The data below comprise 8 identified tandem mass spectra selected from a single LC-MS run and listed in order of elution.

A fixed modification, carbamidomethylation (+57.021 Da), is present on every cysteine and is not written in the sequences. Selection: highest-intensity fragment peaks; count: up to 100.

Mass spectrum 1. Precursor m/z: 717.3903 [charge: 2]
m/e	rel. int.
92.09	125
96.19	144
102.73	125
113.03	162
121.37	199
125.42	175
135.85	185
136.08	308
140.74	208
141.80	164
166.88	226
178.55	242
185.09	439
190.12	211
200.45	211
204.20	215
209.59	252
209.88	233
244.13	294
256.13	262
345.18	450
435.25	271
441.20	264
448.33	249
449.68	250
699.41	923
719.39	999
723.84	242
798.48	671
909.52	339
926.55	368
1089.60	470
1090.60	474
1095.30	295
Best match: TTAAYQVPADIKR
Assignment confidence: probable
Molecular formula: C63H104N18O20
Protein match: Cell surface protein (CUC04_06505, A0A2G9II70)
Order not shown by the fragments: T1-A4, P8-R13
Peak annotations:
699.41  y6
798.48  y7 +V
926.55  y8 +Q
1089.60  y9 +Y
345.18  b4
909.52  y8-NH3
185.09  b2-H2O
256.13  b3-H2O
244.13  internal-TAA
136.08  imm. Y
1090.60  y9 13C

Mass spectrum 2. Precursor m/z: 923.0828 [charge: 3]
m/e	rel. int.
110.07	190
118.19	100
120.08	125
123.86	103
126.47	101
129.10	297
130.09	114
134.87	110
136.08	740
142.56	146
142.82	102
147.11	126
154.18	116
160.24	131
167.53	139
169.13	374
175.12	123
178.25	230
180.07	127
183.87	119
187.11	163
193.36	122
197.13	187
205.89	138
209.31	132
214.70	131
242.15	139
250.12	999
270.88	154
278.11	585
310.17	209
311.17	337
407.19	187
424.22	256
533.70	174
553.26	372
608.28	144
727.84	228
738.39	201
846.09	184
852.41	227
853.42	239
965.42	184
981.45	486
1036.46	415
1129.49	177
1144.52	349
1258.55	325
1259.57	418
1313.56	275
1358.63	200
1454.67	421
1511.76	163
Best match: NYADKDKYDEAPVNYEDAIENYK
Assignment confidence: probable
Molecular formula: C122H175N29O45
Order not shown by the fragments: N1-Y2, A3-A11, P12-V13, D17-I19
Peak annotations:
147.11  y1 +K
310.17  y2 +Y
424.22  y3 +N
553.26  y4 +E
852.41  y7 +DAI
981.45  y8 +E
1144.52  y9 +Y
1258.55  y10 +N
1454.67  y12 +PV
727.84  y12++
278.11  b2 +NY
1313.56  b11
129.10  y1-H2O
130.09  y1-NH3
407.19  y3-NH3
250.12  a2
169.13  internal-PV-CO
197.13  internal-PV
311.17  internal-PVN
136.08  imm. Y
1259.57  y10 13C

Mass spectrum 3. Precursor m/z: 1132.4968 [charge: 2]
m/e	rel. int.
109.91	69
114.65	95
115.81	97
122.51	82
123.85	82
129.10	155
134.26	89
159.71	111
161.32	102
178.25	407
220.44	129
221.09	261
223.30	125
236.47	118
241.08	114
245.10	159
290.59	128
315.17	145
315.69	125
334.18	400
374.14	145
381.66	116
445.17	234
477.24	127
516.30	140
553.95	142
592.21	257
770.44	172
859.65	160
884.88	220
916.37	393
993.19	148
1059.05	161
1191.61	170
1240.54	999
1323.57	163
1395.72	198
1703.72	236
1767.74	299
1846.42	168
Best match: YGLVPM(+15.99)EAM(+15.99)PESYSAENTSR
Assignment confidence: probable
Molecular formula: C95H146N24O36S2
Order not shown by the fragments: Y1-G2, P5-M9, P10-E16, N17-R20
Peak annotations:
477.24  y4
1240.54  y11
916.37  y16++
221.09  b2 +YG
334.18  b3 +L
1323.57  y12-CH4SO
1767.74  y16-CH4SO
374.14  internal-PM(+15.99)E
445.17  internal-PM(+15.99)EA
592.21  internal-PM(+15.99)EAM(+15.99)

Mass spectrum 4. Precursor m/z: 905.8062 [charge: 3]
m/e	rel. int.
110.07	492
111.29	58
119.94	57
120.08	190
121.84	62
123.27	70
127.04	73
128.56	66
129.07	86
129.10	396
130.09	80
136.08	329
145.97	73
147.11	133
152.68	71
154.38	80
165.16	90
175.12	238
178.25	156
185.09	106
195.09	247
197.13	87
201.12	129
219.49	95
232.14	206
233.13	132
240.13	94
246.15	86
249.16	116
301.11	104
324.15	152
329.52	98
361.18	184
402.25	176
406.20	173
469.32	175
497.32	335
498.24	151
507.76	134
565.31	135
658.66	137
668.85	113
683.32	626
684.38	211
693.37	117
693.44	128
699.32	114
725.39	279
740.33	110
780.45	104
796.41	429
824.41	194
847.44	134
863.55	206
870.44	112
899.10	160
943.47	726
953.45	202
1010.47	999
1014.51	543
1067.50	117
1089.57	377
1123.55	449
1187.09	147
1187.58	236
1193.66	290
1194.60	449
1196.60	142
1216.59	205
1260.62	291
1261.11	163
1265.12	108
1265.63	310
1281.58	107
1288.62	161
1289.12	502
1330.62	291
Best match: RLNIPVGLTNDANAAAIGEMQYGVAR selected as M+1
Assignment confidence: probable
Molecular formula: C116H192N36O37S
Order not shown by the fragments: R1-I4, P5-V6, G7-L8, T9-D11, A12-A14, G23-V24
Peak annotations:
175.12  y1 +R
246.15  y2 +A
402.25  y4 +GV
565.31  y5 +Y
693.37  y6 +Q
824.41  y7 +M
953.45  y8 +E
1010.47  y9 +G
1123.55  y10 +I
1194.60  y11 +A
1265.63  y12 +A
497.32  b4
249.16  b4++
693.44  b6 +PV
863.55  b8 +GL
1193.66  b11 +TND
725.39  b14++ +ANA
469.32  a4
301.11  internal-NDA
136.08  imm. Y

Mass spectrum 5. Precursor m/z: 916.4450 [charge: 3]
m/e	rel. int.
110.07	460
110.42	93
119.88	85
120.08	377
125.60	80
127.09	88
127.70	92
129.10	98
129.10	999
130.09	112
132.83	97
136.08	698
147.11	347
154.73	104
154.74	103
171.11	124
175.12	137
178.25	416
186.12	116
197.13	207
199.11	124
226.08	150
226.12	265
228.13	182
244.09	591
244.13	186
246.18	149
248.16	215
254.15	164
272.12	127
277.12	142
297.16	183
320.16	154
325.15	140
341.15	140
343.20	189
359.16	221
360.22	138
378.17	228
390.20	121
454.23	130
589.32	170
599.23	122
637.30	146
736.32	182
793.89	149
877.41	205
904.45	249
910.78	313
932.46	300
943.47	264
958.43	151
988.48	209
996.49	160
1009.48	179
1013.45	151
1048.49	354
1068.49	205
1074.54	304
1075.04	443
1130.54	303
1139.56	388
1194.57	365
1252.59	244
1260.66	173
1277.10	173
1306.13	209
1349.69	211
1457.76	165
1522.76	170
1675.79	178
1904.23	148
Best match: ENVQEGVQHVYDALREYDEINVK
Assignment confidence: probable
Molecular formula: C119H183N33O42
Protein match: Energy-dependent translational throttle protein EttA (ettA, A0A246EX97)
Order not shown by the fragments: E1-N2, V3-E5, G6-V7, H9-D12, A13-R15, E16-I20
Peak annotations:
147.11  y1 +K
246.18  y2 +V
360.22  y3 +N
1009.48  y8
1349.69  y11 +ALR
932.46  y15++
996.49  y16++ +Q
1074.54  y18++ +GV
244.09  b2 +EN
1194.57  b20++
129.10  y1-H2O
130.09  y1-NH3
343.20  y3-NH3
1260.66  y10-H2O
1130.54  y19-NH3++
226.08  b2-H2O
325.15  b3-H2O
910.78  precursor-NH3+++
378.17  internal-VYD
110.07  imm. H
136.08  imm. Y
1075.04  y18++ 13C

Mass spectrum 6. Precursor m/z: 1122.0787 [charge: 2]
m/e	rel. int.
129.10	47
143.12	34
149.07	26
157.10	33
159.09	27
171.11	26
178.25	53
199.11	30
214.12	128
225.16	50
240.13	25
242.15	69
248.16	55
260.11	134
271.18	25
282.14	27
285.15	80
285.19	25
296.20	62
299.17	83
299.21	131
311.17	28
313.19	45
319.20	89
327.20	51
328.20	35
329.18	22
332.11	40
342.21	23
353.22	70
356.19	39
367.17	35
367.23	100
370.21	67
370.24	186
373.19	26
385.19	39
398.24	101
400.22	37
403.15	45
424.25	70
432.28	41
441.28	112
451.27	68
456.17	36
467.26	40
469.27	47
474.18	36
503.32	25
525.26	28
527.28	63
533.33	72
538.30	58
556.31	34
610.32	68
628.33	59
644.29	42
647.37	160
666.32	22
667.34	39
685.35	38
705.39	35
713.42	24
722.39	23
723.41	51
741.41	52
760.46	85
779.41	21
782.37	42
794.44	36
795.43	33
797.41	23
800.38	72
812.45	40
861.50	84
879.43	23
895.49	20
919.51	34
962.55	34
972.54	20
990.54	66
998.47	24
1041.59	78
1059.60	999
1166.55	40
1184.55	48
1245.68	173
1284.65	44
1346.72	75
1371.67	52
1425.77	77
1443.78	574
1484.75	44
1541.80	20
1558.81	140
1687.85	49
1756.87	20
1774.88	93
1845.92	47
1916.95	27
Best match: GVGLAASEDPTWPTTLNTLATK
Assignment confidence: secure
Molecular formula: C99H159N25O34
Order not shown by the fragments: G1-V2, T21-K22
Peak annotations:
248.16  y2 +TK
319.20  y3 +A
432.28  y4 +L
533.33  y5 +T
647.37  y6 +N
760.46  y7 +L
861.50  y8 +T
962.55  y9 +T
1059.60  y10 +P
1245.68  y11 +W
1346.72  y12 +T
1443.78  y13 +P
722.39  y13++
1558.81  y14 +D
1687.85  y15 +E
1774.88  y16 +S
1845.92  y17 +A
1916.95  y18 +A
157.10  b2 +GV
214.12  b3 +G
327.20  b4 +L
398.24  b5 +A
469.27  b6 +A
556.31  b7 +S
685.35  b8 +E
800.38  b9 +D
998.47  b11 +PT
1184.55  b12 +W
1041.59  y10-H2O
1425.77  y13-H2O
1756.87  y16-H2O
451.27  b6-H2O
538.30  b7-H2O
667.34  b8-H2O
782.37  b9-H2O
1166.55  b12-H2O
129.10  a2
299.21  a4
370.24  a5
441.28  a6
143.12  internal-GL-CO
171.11  internal-GL
199.11  internal-PT
242.15  internal-GLA
311.17  internal-TLN-H2O
313.19  internal-GLAA
329.18  internal-TLN
332.11  internal-SED
367.17  internal-PTW-H2O
385.19  internal-PTW
400.22  internal-NTLA
403.15  internal-ASED
527.28  internal-PTTLN
628.33  internal-PTTLNT
159.09  imm. W

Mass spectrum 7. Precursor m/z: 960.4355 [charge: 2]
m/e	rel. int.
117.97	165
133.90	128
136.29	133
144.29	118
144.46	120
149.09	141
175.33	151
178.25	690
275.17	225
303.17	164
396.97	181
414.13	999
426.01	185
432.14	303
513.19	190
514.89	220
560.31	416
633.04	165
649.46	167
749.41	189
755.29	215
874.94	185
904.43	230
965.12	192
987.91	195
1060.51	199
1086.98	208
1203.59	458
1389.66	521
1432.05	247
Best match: DDNSVWADLTNEGLDQK
Assignment confidence: probable
Molecular formula: C80H122N22O33
Protein match: Arginine--tRNA ligase (argS, A0A2G8I9R8)
Order not shown by the fragments: D1-S4, A7-L9, T10-E12, G13-D15, Q16-K17
Peak annotations:
275.17  y2 +QK
560.31  y5 +GLD
904.43  y8 +TNE
1203.59  y11 +ADL
1389.66  y12 +W
432.14  b4
414.13  b4-H2O
513.19  b5-H2O

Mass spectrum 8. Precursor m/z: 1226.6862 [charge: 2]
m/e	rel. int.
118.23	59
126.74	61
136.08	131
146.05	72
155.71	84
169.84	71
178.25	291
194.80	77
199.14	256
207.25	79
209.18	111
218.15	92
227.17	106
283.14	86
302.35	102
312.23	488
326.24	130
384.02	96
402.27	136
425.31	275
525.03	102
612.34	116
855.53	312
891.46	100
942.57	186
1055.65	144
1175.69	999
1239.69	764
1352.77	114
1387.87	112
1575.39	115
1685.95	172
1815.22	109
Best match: VVILLTDGSNNVGDISPLTAAAIAK
Assignment confidence: probable
Molecular formula: C108H186N28O36
Order not shown by the fragments: L5-D14, P17-A21, A22-I23, A24-K25
Peak annotations:
218.15  y2 +AK
402.27  y4 +AI
855.53  y9
942.57  y10 +S
1055.65  y11 +I
199.14  b2 +VV
312.23  b3 +I
425.31  b4 +L
326.24  internal-VIL

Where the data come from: The analysed material came from Prevotella intermedia ATCC 25611 = DSM 20706. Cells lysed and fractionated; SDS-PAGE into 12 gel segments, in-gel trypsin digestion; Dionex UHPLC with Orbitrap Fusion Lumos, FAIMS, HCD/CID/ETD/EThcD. Experimental condition: strain: ATCC 25611. Cleavage enzyme: trypsin. The instrument was Orbitrap Fusion Lumos.